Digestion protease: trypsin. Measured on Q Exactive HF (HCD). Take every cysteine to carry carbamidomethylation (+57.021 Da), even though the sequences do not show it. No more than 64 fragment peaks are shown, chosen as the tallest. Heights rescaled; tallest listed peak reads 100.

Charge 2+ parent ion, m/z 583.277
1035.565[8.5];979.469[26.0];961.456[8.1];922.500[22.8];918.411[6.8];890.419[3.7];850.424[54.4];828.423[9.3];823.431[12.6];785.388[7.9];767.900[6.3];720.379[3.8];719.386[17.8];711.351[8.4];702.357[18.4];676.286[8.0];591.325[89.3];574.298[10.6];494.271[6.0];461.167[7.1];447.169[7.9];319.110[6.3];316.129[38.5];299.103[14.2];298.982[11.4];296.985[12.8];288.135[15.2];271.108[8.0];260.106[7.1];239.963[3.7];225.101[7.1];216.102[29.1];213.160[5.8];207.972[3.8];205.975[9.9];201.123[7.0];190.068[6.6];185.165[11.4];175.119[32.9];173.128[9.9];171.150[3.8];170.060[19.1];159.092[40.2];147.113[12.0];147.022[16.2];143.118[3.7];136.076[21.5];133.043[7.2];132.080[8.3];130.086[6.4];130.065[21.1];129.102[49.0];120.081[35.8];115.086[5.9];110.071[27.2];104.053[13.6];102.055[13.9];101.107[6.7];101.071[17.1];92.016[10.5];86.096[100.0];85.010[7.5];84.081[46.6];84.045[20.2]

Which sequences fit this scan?
#1 WEMQPATFR	99%

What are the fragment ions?
175.119  y1
494.271  y4
591.325  y5
719.386  y6
850.424  y7
979.469  y8
316.129  b2
447.169  b3
574.298  y5-NH3
702.357  y6-NH3
961.456  y8-H2O
288.135  a2
84.045  immonium E-H2O
101.071  immonium Q
102.055  immonium E
104.053  immonium M
120.081  immonium F
159.092  immonium W

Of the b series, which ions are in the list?
b2 and b3.

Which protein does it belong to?
Asporin (ASPN, Q9BXN1), residues 357 to 365.

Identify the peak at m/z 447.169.
The ion at m/z 447.169 is b3, corresponding to the first 3 residues (WEM), charge 1+.

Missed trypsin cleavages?
No missed sites.